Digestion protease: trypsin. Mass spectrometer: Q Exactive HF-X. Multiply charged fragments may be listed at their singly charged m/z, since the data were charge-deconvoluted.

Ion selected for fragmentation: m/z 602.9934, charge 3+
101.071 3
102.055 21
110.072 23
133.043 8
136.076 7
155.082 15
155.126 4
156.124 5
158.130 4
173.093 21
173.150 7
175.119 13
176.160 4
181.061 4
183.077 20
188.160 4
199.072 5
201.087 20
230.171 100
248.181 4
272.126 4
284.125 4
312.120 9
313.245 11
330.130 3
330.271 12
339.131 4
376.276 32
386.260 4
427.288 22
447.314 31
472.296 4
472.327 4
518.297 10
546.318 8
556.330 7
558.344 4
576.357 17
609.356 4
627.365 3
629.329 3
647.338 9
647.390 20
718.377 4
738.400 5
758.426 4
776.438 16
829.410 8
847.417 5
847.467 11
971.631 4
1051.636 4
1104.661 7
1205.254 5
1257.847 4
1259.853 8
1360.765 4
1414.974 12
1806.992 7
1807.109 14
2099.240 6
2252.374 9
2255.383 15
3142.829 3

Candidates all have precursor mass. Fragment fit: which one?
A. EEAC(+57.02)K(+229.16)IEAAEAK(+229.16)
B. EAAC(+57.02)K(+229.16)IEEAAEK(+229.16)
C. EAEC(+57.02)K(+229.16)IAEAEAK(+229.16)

Option C. The number of matched b and y ions is 7 for A, 6 for B and 9 for C.

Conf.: firm
Identified fragments: 230.171 = whole tag | 376.276 = y1 | 447.314 = y2 | 102.055 = a1 | 173.093 = a2 | 647.390 = y4 | 201.087 = b2 | 183.077 = b2-H2O | 576.357 = y3 | 776.438 = y5 | 847.467 = y6 | 312.120 = b3-H2O | 647.338 = int EC(+57.02)K(+229.16) | 133.043 = imm. C(cam) | 829.410 = b5-H2O | 847.417 = b5 | 718.377 = int AEC(+57.02)K(+229.16) | 558.344 = y3-H2O | 758.426 = y5-H2O | 272.126 = int AEA | 629.329 = int EC(+57.02)K(+229.16)-H2O | 330.130 = b3